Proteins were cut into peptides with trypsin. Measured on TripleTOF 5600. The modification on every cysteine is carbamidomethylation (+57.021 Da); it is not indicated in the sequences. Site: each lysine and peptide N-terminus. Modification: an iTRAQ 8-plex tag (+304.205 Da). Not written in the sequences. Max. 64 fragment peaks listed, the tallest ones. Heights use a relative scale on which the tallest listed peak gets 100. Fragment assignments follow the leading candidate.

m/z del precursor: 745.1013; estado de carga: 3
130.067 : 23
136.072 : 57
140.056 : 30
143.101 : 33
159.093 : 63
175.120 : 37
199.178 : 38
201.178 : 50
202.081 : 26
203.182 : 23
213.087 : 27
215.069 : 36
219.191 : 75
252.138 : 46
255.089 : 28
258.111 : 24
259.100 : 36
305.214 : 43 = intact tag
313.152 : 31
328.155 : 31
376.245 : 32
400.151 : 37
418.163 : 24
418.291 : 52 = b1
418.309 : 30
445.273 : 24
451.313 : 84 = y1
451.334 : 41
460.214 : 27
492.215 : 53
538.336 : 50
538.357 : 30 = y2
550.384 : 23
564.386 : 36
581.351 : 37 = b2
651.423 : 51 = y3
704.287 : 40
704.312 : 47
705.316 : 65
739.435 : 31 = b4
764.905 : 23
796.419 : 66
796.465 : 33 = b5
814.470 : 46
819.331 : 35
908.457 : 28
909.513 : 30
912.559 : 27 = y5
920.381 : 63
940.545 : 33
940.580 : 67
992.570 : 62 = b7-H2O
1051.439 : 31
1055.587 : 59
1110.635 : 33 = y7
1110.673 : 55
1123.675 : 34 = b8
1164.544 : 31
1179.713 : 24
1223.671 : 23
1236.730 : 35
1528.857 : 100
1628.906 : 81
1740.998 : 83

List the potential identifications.
LYTGGITLPTNFLSK, 99%

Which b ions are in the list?
b1, b2, b4, b5 and b8.

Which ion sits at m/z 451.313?
The ion observed at m/z 451.313 is y1. It represents the last residue (K), charge 1+.

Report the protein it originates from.
Lipoxygenase (Ahy_B08g094358, A0A444Y8X9), residues 315 to 329; number of other genes with the same peptide: 3.